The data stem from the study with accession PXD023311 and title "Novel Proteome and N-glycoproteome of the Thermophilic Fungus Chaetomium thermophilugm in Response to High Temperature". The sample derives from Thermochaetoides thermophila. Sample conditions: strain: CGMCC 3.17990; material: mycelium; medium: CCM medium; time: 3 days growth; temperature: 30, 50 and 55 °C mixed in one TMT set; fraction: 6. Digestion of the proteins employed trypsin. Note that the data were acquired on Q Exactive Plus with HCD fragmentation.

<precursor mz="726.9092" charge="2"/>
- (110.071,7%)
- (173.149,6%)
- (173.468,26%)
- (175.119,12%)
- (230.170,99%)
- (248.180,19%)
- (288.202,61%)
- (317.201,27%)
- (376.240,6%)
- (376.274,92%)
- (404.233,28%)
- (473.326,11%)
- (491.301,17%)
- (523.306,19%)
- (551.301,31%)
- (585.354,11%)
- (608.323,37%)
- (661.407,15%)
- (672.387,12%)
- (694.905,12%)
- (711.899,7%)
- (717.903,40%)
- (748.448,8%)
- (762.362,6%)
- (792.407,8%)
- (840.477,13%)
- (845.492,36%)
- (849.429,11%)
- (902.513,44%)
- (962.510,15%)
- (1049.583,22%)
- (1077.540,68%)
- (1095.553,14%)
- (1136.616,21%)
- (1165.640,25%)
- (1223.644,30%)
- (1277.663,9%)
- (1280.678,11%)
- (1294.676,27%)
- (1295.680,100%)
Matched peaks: 230.170 [tag ion], 317.201 [b(1)], 376.240 [a(2)], 376.274 [y(1)], 404.233 [b(2)], 491.301 [y(2)], 523.306 [a(3)], 551.301 [b(3)], 608.323 [b(4)], 661.407 [y(4)], 717.903 [prec-H2O^2+], 792.407 [b(6)], 845.492 [y(6)], 849.429 [b(7)], 902.513 [y(7)], 962.510 [b(8)], 1049.583 [y(8)], 1077.540 [b(9)], 1136.616 [y(9)]
Best hit: [TMT6plex]-SSFGPSGLDK[TMT6plex] (confidence 0.99)
Mods: a TMT 6/10/11-plex tag on the N-terminus and a TMT 6/10/11-plex tag on K10
Chemical formula: C59[13C]8H107N13[15N]2O20
Monoisotopic mass: 1451.8026 Da
Mass error: +0.9 ppm
Bond coverage: 8 of 9
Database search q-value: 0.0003
Observed mass: 1451.804 Da
Residues the ladder does not order: P5-S6